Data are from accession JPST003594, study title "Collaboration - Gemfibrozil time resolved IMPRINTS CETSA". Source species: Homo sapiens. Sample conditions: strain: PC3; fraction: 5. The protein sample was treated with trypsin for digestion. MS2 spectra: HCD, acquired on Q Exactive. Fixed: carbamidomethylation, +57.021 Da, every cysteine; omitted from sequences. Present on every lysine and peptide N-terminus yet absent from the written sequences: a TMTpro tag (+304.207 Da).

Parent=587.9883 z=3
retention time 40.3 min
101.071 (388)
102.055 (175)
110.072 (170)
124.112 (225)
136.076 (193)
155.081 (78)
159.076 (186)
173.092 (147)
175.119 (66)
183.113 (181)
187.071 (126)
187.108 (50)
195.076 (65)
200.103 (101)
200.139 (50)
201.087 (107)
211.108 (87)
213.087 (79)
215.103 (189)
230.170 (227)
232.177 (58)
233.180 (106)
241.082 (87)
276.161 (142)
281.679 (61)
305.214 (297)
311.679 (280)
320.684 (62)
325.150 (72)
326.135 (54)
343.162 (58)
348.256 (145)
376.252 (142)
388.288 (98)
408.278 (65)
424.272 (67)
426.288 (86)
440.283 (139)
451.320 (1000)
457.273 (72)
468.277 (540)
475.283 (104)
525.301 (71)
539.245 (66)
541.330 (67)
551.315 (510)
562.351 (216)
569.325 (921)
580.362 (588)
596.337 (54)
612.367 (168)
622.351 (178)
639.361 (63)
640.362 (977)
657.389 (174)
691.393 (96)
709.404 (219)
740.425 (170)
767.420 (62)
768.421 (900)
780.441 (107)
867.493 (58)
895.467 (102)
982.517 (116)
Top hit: YTAQVDAEEK, probability 99%
Mass error: -0.6 ppm
Share of listed intensity explained: 74%
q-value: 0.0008
Measured neutral mass: 1760.943 Da
Fragment annotation:
101.071 (388) [Imm-Q]
102.055 (175) [Imm-E]
110.072 (170) [?]
124.112 (225) [?]
136.076 (193) [Imm-Y]
155.081 (78) [internal TA-H2O]
159.076 (186) [internal DA-CO]
173.092 (147) [internal TA]
175.119 (66) [?]
183.113 (181) [?]
187.071 (126) [internal DA]
187.108 (50) [internal VD-CO]
195.076 (65) [?]
200.103 (101) [internal AQ]
200.139 (50) [?]
201.087 (107) [internal AE]
211.108 (87) [?]
213.087 (79) [?]
215.103 (189) [internal VD]
230.170 (227) [?]
232.177 (58) [?]
233.180 (106) [?]
241.082 (87) [?]
276.161 (142) [?]
281.679 (61) [y2-H2O²⁺]
305.214 (297) [cleaved tag]
311.679 (280) [?]
320.684 (62) [?]
325.150 (72) [?]
326.135 (54) [?]
343.162 (58) [internal QVD]
348.256 (145) [?]
376.252 (142) [?]
388.288 (98) [?]
408.278 (65) [?]
424.272 (67) [?]
426.288 (86) [?]
440.283 (139) [a1]
451.320 (1000) [y1]
457.273 (72) [?]
468.277 (540) [b1]
475.283 (104) [?]
525.301 (71) [?]
539.245 (66) [?]
541.330 (67) [a2]
551.315 (510) [b2-H2O]
562.351 (216) [y2-H2O]
569.325 (921) [b2]
580.362 (588) [y2]
596.337 (54) [?]
612.367 (168) [a3]
622.351 (178) [b3-H2O]
639.361 (63) [?]
640.362 (977) [b3]
657.389 (174) [?]
691.393 (96) [y3-H2O]
709.404 (219) [y3]
740.425 (170) [a4]
767.420 (62) [?]
768.421 (900) [b4]
780.441 (107) [y4]
867.493 (58) [b5]
895.467 (102) [y5]
982.517 (116) [b6]